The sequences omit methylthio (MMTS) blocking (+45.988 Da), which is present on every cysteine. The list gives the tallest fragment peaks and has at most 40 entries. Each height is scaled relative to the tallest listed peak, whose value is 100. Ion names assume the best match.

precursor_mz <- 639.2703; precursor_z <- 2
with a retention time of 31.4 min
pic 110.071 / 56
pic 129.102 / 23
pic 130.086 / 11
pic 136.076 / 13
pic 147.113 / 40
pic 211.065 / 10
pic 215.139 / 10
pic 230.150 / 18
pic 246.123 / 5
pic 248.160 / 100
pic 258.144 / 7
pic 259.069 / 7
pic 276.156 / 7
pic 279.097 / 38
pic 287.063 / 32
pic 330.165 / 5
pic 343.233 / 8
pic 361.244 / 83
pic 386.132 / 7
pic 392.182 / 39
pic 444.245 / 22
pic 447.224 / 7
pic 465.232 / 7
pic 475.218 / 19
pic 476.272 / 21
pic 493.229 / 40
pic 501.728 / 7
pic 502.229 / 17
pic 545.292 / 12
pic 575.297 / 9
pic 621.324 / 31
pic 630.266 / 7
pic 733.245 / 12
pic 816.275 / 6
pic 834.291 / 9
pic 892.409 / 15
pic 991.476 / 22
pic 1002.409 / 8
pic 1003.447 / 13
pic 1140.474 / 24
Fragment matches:
110.071  H immonium
129.102  y1-H2O
130.086  y1-NH3
147.113  y1
258.144  y2-H2O
259.069  a2
276.156  y2
287.063  b2
330.165  y3-NH3
386.132  b3
444.245  y4
545.292  y5
630.266  p-H2O^2
733.245  b6
834.291  b7
892.409  y8
991.476  y9
1140.474  y10
Putative peptide: HCVTMDTPAEK
Assignment confidence: near certain, 99%
Lower-ranked matches: -
Matched intensity: 39%
Backbone bonds with an ion: 7 of 10
Protein match: Leucine-rich PPR motif-containing protein, mitochondrial (Lrpprc, Q5SGE0)
Protein positions: 378-388
Organism: Rattus norvegicus
Residues whose order the peaks leave open: T4-D6, P8-A9

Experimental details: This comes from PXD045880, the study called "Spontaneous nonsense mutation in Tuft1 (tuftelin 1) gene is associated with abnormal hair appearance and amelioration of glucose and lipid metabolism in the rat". The sample was taken from Rattus norvegicus. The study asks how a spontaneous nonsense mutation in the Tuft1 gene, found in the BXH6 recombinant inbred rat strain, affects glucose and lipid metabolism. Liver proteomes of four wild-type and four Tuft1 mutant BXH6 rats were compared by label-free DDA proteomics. Sample details: strain: BXH6 recombinant inbred; material: liver; genotype: Tuft1 nonsense mutant. The digesting enzyme was trypsin. The measurements used Orbitrap Exploris 480 as the mass spectrometer and HCD for fragmentation.